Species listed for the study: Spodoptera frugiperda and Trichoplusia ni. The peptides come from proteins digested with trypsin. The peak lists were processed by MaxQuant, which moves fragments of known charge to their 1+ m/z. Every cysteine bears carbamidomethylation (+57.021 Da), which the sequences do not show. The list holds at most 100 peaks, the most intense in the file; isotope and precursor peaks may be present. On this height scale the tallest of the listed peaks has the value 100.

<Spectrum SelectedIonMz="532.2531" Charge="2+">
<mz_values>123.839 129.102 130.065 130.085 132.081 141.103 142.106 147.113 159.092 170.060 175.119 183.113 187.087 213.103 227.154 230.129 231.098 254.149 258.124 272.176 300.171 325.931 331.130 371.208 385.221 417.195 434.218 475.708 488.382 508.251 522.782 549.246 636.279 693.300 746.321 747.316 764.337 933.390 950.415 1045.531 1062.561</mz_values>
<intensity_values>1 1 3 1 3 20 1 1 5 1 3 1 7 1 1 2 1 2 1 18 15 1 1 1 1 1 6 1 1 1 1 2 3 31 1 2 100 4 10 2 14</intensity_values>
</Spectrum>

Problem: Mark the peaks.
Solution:
- 175.119: y1 +R
- 434.218: y3 +CV
- 549.246: y4 +D
- 636.279: y5 +S
- 693.300: y6 +G
- 764.337: y7 +A
- 950.415: y8 +W
- 475.708: y8^2
- 300.171: b2 +LW
- 371.208: b3 +A
- 417.195: y3-NH3
- 746.321: y7-H2O
- 747.316: y7-NH3
- 933.390: y8-NH3
- 272.176: a2
- 230.129: int(WA-CO)
- 258.124: int(WA)
- 159.092: imm(W)

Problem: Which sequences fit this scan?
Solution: LWAGSDCVR
Confidence: almost certain